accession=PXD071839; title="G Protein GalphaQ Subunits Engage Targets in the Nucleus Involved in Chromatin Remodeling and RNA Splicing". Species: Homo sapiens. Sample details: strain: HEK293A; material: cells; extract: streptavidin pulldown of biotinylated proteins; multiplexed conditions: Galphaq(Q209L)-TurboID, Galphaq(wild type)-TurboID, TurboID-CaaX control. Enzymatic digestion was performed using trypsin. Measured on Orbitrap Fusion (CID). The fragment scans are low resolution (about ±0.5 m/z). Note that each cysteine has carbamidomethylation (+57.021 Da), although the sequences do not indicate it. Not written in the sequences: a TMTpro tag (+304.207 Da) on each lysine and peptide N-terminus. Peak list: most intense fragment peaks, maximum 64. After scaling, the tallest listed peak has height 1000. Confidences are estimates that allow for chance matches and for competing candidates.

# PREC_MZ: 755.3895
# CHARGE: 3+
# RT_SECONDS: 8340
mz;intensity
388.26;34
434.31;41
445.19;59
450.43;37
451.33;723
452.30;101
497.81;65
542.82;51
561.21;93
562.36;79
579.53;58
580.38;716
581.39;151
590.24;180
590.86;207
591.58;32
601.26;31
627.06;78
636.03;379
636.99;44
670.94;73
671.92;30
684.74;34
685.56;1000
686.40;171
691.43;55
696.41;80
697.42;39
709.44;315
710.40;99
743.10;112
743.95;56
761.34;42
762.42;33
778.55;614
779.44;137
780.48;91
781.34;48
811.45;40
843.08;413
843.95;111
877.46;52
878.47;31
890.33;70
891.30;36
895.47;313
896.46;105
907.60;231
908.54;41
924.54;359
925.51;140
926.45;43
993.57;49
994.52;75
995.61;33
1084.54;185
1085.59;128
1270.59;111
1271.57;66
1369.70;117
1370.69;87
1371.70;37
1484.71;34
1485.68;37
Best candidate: EYVDICWVDAEEK
Certainty: near certain, 99%
PTMs: only the fixed ones
Chemical formula: C89[13C]14H156N18[15N]4O32S
Species: Homo sapiens
Measured neutral mass: 2263.147 Da
Residues the ladder does not order: E1-V3
Annotation: {"451.33": "y1", "580.38": "y2", "709.44": "y3", "780.48": "y4", "895.47": "y5", "994.52": "y6", "497.81": "y6(2+)", "590.86": "y7(2+)", "670.94": "y8(2+)", "696.41": "b3", "811.45": "b4", "924.54": "b5", "1084.54": "b6", "542.82": "b6(2+)", "1270.59": "b7", "636.03": "b7(2+)", "1369.70": "b8", "685.56": "b8(2+)", "1484.71": "b9", "743.10": "b9(2+)", "778.55": "b10(2+)", "843.08": "b11(2+)", "907.60": "b12(2+)", "691.43": "y3-H2O", "877.46": "y5-H2O", "452.30": "y1 isotope", "581.39": "y2 isotope", "697.42": "b3 isotope", "710.40": "y3 isotope", "781.34": "y4 isotope", "896.46": "y5 isotope", "925.51": "b5 isotope", "995.61": "y6 isotope", "1085.59": "b6 isotope", "1271.57": "b7 isotope", "1370.69": "b8 isotope", "1485.68": "b9 isotope"}